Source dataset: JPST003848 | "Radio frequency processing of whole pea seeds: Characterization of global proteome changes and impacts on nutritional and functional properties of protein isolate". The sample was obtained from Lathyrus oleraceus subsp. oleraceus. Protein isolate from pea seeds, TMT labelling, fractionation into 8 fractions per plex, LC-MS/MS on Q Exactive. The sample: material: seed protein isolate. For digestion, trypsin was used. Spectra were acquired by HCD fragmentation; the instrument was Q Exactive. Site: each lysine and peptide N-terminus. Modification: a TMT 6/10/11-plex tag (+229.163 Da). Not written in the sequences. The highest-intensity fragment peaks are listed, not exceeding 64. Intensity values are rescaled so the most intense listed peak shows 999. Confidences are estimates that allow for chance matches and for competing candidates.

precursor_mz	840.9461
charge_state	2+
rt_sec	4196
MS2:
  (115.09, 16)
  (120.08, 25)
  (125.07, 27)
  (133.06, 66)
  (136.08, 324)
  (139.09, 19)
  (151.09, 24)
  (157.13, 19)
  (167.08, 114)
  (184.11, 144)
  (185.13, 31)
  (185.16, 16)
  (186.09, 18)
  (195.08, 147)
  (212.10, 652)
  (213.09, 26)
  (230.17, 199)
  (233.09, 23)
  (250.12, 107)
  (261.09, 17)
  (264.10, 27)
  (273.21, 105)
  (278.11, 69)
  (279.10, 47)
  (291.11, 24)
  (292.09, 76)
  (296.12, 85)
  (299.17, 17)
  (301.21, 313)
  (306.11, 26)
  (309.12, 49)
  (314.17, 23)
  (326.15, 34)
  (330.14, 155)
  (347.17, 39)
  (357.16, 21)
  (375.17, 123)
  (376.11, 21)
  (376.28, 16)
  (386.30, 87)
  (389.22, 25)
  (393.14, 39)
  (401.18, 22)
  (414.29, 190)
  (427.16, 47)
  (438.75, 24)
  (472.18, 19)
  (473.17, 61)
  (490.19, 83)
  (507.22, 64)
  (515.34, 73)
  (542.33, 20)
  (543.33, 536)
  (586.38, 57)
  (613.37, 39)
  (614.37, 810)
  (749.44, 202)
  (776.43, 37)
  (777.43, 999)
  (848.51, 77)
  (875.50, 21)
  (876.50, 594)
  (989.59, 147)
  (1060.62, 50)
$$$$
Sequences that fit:
#1 AIEAYVLANPNYN [99%]
Formula: C74[13C]4H118N17[15N]O23; Precursor mass error: +3.3 ppm; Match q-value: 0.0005; Observed mass: 1679.878 Da
Ion assignments:
ion	m/z
y1	133.06
y2	296.12
y4	507.22
b1	301.21
b2	414.29
b3	543.33
b4	614.37
b5	777.43
b6	876.50
b7	989.59
b8	1060.62
y2-H2O	278.11
y2-NH3	279.10
y3-NH3	393.14
y4-NH3	490.19
a1	273.21
a2	386.30
a3	515.34
a4	586.38
a5	749.44
a6	848.51
int. LA-CO	157.13
int. NP-CO	184.11
int. LA	185.13
int. AN	186.09
int. NP	212.10
int. LAN	299.17
int. IEA	314.17
int. NPN	326.15
int. PNY	375.17
Imm-Y	136.08
whole tag	230.17